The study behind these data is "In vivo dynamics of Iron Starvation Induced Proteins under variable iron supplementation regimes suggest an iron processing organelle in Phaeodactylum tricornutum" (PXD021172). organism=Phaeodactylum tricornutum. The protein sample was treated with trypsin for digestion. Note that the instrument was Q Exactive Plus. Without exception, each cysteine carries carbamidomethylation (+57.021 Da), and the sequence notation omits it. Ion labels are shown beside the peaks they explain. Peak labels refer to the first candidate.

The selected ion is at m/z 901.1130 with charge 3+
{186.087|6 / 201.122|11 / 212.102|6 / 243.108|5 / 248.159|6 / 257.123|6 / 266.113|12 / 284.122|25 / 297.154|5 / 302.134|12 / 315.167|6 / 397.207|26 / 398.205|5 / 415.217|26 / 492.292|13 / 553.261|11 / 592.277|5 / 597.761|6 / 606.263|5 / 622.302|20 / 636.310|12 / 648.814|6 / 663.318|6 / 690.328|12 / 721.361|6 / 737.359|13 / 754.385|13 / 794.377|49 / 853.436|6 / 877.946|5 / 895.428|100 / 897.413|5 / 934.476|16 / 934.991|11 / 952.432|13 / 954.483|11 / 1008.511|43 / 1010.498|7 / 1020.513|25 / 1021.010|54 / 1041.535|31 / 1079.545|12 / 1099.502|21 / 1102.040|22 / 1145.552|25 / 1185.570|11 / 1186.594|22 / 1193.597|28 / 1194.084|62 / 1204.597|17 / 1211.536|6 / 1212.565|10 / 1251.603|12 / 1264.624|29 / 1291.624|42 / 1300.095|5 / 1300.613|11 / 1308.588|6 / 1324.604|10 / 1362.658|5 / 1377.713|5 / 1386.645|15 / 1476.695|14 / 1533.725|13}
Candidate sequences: unassigned
Precursor neutral mass: 2700.317 Da